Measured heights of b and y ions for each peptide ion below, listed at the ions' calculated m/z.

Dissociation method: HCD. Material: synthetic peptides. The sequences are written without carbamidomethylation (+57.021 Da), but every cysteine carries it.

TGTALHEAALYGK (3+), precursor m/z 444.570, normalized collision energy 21
147.113:23 = y1; 159.076:262 = b2; 204.134:56 = y2; 240.644:6 = y4++;
260.124:43 = b3; 276.163:5 = y5++; 291.156:23 = b6++; 331.161:10 = b4;
355.677:15 = b7++; 367.198:83 = y3; 376.203:4 = y7++; 391.196:6 = b8++;
426.714:6 = b9++; 444.245:36 = b5; 444.732:199 = y8++; 480.282:47 = y4;
483.256:3 = b10++; 501.274:171 = y9++; 536.793:325 = y10++; 551.319:70 = y5;
581.304:8 = b6; 587.317:999 = y11++; 593.299:5 = b12++; 615.828:957 = y12++;
622.356:94 = y6; 751.398:99 = y7; 781.384:4 = b8; 852.421:15 = b9;
888.457:45 = y8; 965.505:9 = b10; 1001.541:11 = y9

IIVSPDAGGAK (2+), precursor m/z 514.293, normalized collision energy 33
147.113:372 = y1; 218.150:25 = y2; 227.175:534 = b2; 275.171:40 = y3;
308.158:105 = y7++; 326.244:51 = b3; 332.193:77 = y4; 351.674:18 = y8++;
401.209:15 = y9++; 403.230:200 = y5; 413.276:12 = b4; 518.257:44 = y6;
615.310:435 = y7; 702.342:505 = y8; 801.410:999 = y9; 914.494:113 = y10

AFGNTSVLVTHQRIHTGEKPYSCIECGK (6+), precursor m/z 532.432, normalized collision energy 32
147.113:475 = y1; 204.134:376 = y2; 219.113:707 = b2; 276.134:229 = b3;
364.165:684 = y3; 390.177:136 = b4; 491.225:374 = b5; 493.208:486 = y4;
557.239:361 = y9++; 578.257:159 = b6; 606.292:322 = y5; 621.286:246 = y10++;
650.338:217 = b18+++; 677.325:207 = b7; 688.331:582 = y17+++; 734.018:373 = y18+++;
764.842:205 = y13++; 766.322:175 = y6; 767.700:999 = y19+++; 800.723:490 = y20+++;
838.418:301 = y21+++; 853.354:475 = y7; 900.451:105 = y23+++; 1016.418:218 = y8;
1113.470:363 = y9

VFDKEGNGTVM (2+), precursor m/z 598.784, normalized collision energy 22
150.058:879 = y1; 247.144:591 = b2; 249.127:797 = y2; 350.174:25 = y3;
362.171:153 = b3; 407.196:68 = y4; 424.201:15 = b8++; 474.725:533 = b9++;
490.266:77 = b4; 524.259:393 = b10++; 549.250:181 = y10++; 578.260:59 = y6;
619.309:84 = b5; 676.330:49 = b6; 707.303:68 = y7; 790.373:106 = b7;
835.398:136 = y8; 847.394:64 = b8; 948.442:910 = b9; 950.425:999 = y9;
1047.510:514 = b10; 1097.493:203 = y10

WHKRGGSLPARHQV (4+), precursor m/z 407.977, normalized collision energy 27
118.086:62 = y1; 246.145:52 = y2; 308.172:9 = b8+++; 324.146:193 = b2;
354.201:197 = y6++; 383.204:106 = y3; 393.223:42 = y11+++; 405.212:30 = b7++;
410.743:9 = y7++; 416.235:72 = b11+++; 435.921:395 = y12+++; 461.754:167 = b8++;
461.922:538 = b12+++; 481.608:999 = y13+++; 504.608:169 = b13+++; 510.280:10 = b9++;
511.281:130 = y10++; 539.305:36 = y4; 589.331:14 = y11++; 610.342:65 = y5;
623.849:108 = b11++; 653.379:24 = y12++; 692.379:53 = b12++; 707.395:141 = y6;
922.501:16 = b8

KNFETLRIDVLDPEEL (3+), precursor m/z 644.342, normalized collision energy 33
132.102:805 = y1; 261.145:64 = y2; 390.214:20 = b3; 445.248:26 = b7++;
487.240:100 = y4; 501.790:9 = b8++; 519.256:15 = b4; 559.304:202 = b9++;
599.819:23 = y10++; 608.838:245 = b10++; 620.304:16 = b5; 656.361:44 = y11++;
665.380:195 = b11++; 722.893:999 = b12++; 733.388:19 = b6; 771.406:80 = y13++;
771.420:80 = b13++; 814.419:37 = y7; 835.941:207 = b14++; 889.489:24 = b7;
900.462:87 = b15++; 901.962:195 = y15++; 1117.600:37 = b9; 1216.668:29 = b10;
1329.753:17 = b11

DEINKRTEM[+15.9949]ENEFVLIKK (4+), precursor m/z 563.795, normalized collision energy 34
147.113:381 = y1; 245.077:548 = b2; 251.192:95 = y4++; 275.208:757 = y2;
300.726:81 = y5++; 358.161:106 = b3; 374.260:79 = y6++; 388.292:452 = y3;
459.542:37 = b11+++; 493.749:73 = b8++; 501.376:999 = y4; 502.556:77 = b12+++;
567.266:144 = b9++; 600.444:623 = y5; 622.296:37 = b15+++; 631.788:245 = b10++;
688.809:441 = b11++; 747.513:194 = y6; 753.330:773 = b12++; 756.400:36 = b6;
826.865:195 = b13++; 876.555:34 = y7; 986.490:38 = b8